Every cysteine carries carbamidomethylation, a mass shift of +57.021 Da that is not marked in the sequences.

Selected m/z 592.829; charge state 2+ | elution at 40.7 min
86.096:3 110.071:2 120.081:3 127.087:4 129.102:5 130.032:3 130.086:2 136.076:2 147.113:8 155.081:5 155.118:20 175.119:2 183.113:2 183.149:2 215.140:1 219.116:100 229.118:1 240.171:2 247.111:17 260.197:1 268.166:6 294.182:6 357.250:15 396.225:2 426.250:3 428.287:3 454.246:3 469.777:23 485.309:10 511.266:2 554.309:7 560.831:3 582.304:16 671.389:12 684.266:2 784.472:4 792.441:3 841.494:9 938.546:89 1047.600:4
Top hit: M(+15.99)VPGLWGAPLK
Match probability: 99%
Modified residues: oxidation on M1
Chemical formula: C56H89N13O13S
Calculated monoisotopic mass: 1183.6424 Da
Matched intensity: 84%
Fragment assignments:
219.116: a2
938.546: y9
469.777: y9^2
247.111: b2
582.304: internal PGLWGA
357.250: y3
671.389: y6
485.309: y5
841.494: y8
147.113: y1
268.166: internal PGL
155.081: internal PG
129.102: y1-H2O
784.472: y7
127.087: internal PG-CO
428.287: y4
86.096: L/I immonium
560.831: prec-CH4SO^2
454.246: internal PGLW
511.266: internal PGLWG
130.086: y1-NH3
183.113: b2-CH4SO
260.197: y2

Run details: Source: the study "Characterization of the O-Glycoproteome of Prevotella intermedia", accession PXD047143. The origin of the sample is Prevotella intermedia ATCC 25611 = DSM 20706. Conditions of this sample: strain: ATCC 25611. Enzyme used for proteolysis: trypsin. The spectra were recorded on Orbitrap Fusion Lumos.